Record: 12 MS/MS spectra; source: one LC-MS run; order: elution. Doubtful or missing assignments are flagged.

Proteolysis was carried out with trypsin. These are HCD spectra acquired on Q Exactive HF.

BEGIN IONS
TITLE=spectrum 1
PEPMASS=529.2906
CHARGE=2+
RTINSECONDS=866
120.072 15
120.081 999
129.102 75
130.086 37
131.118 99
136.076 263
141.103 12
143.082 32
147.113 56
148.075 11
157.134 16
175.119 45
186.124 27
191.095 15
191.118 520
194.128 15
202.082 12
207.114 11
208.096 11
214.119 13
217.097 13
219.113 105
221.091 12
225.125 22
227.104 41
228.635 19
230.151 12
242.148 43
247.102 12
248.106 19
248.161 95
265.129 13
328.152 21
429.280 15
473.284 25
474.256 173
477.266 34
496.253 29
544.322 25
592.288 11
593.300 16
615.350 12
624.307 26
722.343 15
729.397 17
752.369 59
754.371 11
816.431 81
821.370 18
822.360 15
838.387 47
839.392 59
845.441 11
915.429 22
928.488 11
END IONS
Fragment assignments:
y1 175.119
b2-NH3 225.125
b2 242.148
y4 473.284
b5-H2O 496.253
y5 544.322
y6 615.350
b7-H2O 624.307
y7 729.397
b8-H2O 752.369
y8 816.431
Call: LQSNAAGQLR (90%)
Modified residues: none
Chemical formula: C43H76N16O15
Precursor mass error: -0.9 ppm
Explained intensity: 11%
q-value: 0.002
Stretches of unproven order: L1-Q2, G7-L9

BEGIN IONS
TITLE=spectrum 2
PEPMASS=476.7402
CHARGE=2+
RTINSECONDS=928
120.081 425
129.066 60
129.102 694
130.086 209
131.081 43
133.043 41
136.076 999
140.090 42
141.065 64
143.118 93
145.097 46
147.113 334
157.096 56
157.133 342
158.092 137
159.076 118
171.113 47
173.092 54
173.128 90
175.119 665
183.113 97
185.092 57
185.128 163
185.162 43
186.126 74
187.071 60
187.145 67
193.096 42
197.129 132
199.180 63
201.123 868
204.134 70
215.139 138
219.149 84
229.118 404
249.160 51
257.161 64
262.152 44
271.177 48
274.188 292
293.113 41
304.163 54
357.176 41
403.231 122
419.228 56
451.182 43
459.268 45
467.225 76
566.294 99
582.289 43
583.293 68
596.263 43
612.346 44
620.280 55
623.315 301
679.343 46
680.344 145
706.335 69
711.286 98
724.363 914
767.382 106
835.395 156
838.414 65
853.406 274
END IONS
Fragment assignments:
int. TG-CO 131.081
imm. Y 136.076
int. TG-H2O 141.065
y1-NH3 158.092
int. TG 159.076
y1 175.119
a2 201.123
b2 229.118
y2-NH3 257.161
y2 274.188
int. YE 293.113
y3 403.231
int. ETGY 451.182
y4 566.294
y5 623.315
y6 724.363
y7-H2O 835.395
y7 853.406
Call: VETGYEVR (99%)
Modified residues: none
Chemical formula: C41H65N11O15
Precursor mass error: -0.3 ppm
Explained intensity: 54%
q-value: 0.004
Stretches of unproven order: none

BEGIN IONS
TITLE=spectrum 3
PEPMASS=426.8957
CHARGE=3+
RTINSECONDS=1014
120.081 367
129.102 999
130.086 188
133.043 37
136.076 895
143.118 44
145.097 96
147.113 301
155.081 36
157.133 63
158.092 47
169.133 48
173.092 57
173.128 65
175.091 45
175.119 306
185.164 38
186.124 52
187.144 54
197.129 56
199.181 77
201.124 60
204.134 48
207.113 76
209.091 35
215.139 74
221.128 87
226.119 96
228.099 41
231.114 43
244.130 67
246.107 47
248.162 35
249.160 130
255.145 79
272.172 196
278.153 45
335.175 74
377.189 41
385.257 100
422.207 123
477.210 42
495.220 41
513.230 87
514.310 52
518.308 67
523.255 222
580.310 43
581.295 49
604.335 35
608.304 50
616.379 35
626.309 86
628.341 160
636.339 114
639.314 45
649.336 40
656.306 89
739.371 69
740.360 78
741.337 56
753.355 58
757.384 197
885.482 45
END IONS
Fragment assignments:
y1-H2O 129.102
y1-NH3 130.086
y1 147.113
a2 158.092
y2 278.153
y3 335.175
y4 422.207
b5-NH3 513.230
y5 523.255
b6-NH3 626.309
y6 636.339
Call: QGDKTIITSGMK (98%)
Modified residues: none
Chemical formula: C53H95N15O19S
Precursor mass error: +0.3 ppm
Explained intensity: 32%
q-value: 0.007
Stretches of unproven order: Q1-I6

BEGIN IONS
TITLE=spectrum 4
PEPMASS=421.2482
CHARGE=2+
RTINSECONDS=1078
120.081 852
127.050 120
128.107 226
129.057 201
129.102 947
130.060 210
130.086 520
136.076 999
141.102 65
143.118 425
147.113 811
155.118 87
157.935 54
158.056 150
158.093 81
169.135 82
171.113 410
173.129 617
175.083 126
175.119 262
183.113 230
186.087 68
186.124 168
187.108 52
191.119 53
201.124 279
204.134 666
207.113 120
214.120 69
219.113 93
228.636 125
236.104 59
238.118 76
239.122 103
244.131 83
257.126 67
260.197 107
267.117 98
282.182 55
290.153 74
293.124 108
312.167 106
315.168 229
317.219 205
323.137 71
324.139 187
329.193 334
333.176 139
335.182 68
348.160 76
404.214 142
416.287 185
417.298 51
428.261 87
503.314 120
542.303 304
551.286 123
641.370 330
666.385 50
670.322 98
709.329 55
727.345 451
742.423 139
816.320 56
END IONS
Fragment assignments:
y1-NH3 158.093
a2 173.129
y1 175.119
b2-H2O 183.113
b2 201.124
b3-H2O 282.182
y3-NH3 312.167
int. TVN 315.168
y3 329.193
y4 428.261
y5 542.303
y6 641.370
y7 742.423
Call: VTVNVPGR (95%)
Modified residues: none
Chemical formula: C36H64N12O11
Precursor mass error: +0.1 ppm
Explained intensity: 22%
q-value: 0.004
Stretches of unproven order: P6-G7

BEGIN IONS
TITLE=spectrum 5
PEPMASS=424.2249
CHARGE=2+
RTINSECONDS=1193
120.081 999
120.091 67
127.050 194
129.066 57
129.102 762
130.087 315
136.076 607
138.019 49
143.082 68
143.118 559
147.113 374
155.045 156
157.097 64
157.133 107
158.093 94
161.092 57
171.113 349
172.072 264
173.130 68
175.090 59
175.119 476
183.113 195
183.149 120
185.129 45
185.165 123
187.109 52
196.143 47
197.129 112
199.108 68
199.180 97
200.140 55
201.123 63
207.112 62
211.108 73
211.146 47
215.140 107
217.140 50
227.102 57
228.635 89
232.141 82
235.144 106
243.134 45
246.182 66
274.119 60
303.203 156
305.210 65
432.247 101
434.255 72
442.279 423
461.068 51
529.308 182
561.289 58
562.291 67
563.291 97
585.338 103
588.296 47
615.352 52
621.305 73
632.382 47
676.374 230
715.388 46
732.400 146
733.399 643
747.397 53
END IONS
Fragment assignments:
imm. F 120.081
b2-NH3 155.045
y1-NH3 158.093
b2 172.072
y1 175.119
y2 232.141
y4 442.279
y5 529.308
y6 676.374
Call: GNFSPIGR (75%) or none of these (25%)

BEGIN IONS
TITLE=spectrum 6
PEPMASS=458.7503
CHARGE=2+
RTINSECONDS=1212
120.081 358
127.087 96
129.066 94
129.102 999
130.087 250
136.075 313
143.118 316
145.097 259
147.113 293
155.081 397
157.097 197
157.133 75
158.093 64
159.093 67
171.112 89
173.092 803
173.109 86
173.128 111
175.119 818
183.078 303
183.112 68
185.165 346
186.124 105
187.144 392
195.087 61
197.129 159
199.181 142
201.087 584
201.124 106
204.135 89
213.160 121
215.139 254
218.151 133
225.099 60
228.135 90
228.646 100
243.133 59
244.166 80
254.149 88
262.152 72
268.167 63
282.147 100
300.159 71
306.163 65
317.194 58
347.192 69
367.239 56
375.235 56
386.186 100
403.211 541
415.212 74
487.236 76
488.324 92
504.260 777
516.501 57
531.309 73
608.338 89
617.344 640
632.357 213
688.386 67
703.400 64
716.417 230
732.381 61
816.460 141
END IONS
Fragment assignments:
y1-NH3 158.093
a2 173.092
y1 175.119
b2-H2O 183.078
b2 201.087
b3-H2O 282.147
b3 300.159
y2 306.163
y3-NH3 386.186
y3 403.211
y4-NH3 487.236
y4 504.260
y5 617.344
y6 716.417
Call: EAVITPMR (95%)
Modified residues: none
Chemical formula: C39H69N11O12S
Precursor mass error: +1.4 ppm
Explained intensity: 40%
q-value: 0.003
Stretches of unproven order: E1-A2

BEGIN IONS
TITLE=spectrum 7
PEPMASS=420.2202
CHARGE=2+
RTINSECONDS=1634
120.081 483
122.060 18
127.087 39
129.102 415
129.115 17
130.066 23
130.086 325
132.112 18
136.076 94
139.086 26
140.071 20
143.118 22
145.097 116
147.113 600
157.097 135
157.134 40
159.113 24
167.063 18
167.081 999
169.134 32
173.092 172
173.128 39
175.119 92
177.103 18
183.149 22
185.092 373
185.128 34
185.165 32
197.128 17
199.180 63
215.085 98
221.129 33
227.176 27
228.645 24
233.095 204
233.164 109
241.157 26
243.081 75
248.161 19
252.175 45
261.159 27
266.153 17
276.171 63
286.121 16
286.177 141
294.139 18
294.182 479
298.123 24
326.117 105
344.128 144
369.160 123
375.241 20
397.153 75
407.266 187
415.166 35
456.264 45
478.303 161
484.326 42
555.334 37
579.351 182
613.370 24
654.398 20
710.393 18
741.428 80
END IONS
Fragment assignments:
imm. F 120.081
y1-H2O 129.102
y1-NH3 130.086
int. TA-CO 145.097
y1 147.113
int. AL-CO 157.134
int. TA 173.092
int. AL 185.128
a2 233.095
int. LF-CO 233.164
b2-H2O 243.081
int. LF 261.159
y2-H2O 276.171
int. TAL 286.177
y2 294.182
b3-H2O 344.128
y3 407.266
b4-H2O 415.166
y4 478.303
y5 579.351
y6 710.393
Call: EMTALFK (98%)
Modified residues: none
Chemical formula: C38H62N8O11S
Precursor mass error: -0.0 ppm
Explained intensity: 57%
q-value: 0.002
Stretches of unproven order: none

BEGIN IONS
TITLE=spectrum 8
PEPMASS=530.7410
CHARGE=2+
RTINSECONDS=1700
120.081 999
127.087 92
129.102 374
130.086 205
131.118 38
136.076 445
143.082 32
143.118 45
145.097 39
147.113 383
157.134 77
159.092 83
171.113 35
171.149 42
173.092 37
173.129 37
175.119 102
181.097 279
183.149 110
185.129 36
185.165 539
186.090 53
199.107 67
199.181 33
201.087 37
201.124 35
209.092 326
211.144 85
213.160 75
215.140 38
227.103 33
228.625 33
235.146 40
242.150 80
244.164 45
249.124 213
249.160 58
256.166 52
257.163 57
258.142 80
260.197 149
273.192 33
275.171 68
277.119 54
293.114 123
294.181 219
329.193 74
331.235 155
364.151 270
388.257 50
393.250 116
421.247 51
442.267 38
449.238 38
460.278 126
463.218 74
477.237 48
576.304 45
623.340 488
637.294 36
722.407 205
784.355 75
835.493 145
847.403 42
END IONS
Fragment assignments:
imm. F 120.081
y1-H2O 129.102
y1-NH3 130.086
y1 147.113
a2 249.124
b2 277.119
y2 294.181
y5 637.294
y6 784.355
Call: FEFNNDFK (55%) or none of these (45%)

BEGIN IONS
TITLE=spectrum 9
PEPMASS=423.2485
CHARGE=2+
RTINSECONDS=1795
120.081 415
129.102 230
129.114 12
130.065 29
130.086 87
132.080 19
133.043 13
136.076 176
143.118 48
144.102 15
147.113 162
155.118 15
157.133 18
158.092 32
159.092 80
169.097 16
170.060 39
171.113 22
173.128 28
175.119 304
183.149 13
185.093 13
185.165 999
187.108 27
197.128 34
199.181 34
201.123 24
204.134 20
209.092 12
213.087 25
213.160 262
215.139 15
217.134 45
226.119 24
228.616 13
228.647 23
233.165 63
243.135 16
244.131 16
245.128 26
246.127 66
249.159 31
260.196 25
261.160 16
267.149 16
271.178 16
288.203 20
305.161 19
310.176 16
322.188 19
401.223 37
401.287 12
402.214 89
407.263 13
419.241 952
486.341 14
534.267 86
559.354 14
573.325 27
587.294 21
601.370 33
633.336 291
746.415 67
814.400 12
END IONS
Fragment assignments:
imm. F 120.081
imm. R 129.114
y1-NH3 158.092
y1 175.119
int. DP-CO 185.093
a2 185.165
int. DP 213.087
b2 213.160
int. PF-CO 217.134
int. PF 245.128
y2-NH3 305.161
y2 322.188
y3-NH3 402.214
y3 419.241
y4 534.267
y5 633.336
y6 746.415
Call: VIVDPFR (95%)
Modified residues: none
Chemical formula: C40H64N10O10
Precursor mass error: +2.1 ppm
Explained intensity: 68%
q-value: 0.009
Stretches of unproven order: none

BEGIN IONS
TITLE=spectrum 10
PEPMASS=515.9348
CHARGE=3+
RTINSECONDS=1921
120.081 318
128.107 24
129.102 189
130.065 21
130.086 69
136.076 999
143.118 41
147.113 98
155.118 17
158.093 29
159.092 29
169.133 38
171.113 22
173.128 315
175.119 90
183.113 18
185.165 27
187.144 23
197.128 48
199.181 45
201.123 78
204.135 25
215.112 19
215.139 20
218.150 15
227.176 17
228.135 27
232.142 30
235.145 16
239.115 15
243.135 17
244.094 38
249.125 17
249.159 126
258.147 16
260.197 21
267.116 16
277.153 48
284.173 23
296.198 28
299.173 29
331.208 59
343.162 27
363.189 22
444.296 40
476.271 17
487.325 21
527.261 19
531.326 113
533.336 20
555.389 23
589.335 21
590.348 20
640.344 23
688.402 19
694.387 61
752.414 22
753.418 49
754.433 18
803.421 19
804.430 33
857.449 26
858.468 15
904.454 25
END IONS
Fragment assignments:
y1-H2O 129.102
y1-NH3 130.086
imm. Y 136.076
y1 147.113
a2 173.128
b2-H2O 183.113
b2 201.123
int. VQ 228.135
int. QD 244.094
int. YI-CO 249.159
int. YI 277.153
y2 284.173
int. VQD 343.162
y4 527.261
y5 640.344
y7 904.454
Call: TVQDVVTYIDQHK (85%) or none of these (15%)
Modified residues: none
Chemical formula: C68H108N18O23
Precursor mass error: -0.6 ppm
Explained intensity: 56%
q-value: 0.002
Stretches of unproven order: T1-V2, Q3-V6, T7-Y8, D10-Q11
Likely also present: SKADIAVYYSLVGR, charge 3, m/z 514.62; its peaks: y1 175.119, y2 232.142, y3 331.208, y4 444.296, y5 531.326, y6 694.387, y7 857.449

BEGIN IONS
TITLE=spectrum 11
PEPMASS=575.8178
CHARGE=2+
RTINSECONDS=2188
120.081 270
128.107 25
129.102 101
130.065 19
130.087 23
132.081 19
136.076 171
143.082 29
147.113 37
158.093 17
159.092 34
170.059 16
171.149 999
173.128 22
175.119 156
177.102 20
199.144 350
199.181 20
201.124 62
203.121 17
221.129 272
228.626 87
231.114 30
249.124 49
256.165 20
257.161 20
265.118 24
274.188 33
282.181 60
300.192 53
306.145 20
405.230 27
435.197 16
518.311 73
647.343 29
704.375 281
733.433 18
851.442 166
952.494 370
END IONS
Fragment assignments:
imm. F 120.081
y1-NH3 158.093
a2 171.149
int. VT-CO 173.128
y1 175.119
b2 199.144
int. VT 201.124
int. MV-CO 203.121
int. TF-CO 221.129
int. MV 231.114
int. TF 249.124
y2-NH3 257.161
y2 274.188
b3-H2O 282.181
b3 300.192
int. TFG 306.145
y3 405.230
y4 518.311
y6 704.375
y7 851.442
y8 952.494
Call: VVTFGEIMVR (99%)
Modified residues: none
Chemical formula: C52H87N13O14S
Precursor mass error: -0.5 ppm
Explained intensity: 83%
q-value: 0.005
Stretches of unproven order: G5-E6

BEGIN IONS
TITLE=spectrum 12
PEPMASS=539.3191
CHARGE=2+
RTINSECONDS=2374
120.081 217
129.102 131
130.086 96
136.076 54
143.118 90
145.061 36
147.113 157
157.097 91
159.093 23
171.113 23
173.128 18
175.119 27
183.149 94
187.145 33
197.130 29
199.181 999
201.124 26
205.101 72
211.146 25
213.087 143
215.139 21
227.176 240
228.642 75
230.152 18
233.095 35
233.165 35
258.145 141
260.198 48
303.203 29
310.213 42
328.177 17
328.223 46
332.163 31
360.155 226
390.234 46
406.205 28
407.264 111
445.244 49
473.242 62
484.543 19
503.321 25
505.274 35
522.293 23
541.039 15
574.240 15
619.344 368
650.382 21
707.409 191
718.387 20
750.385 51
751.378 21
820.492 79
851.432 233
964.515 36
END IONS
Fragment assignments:
imm. F 120.081
y1-H2O 129.102
y1-NH3 130.086
b2 145.061
y1 147.113
a3 230.152
b3 258.145
y3 303.203
y4 390.234
y5 503.321
y6 650.382
y7 707.409
y8 820.492
Call: SGIIGFLSGVK (99%)
Modified residues: none
Chemical formula: C50H84N12O14
Precursor mass error: +0.6 ppm
Explained intensity: 25%
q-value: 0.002
Stretches of unproven order: S1-G2, G9-V10
Likely also present: IITMPDFLK, charge 2, m/z 539.30; its peaks: b2 227.176, y2 260.198, b3 328.223, y3 407.264, y4 522.293, y5 619.344, y6 750.385, y7 851.432, y8 964.515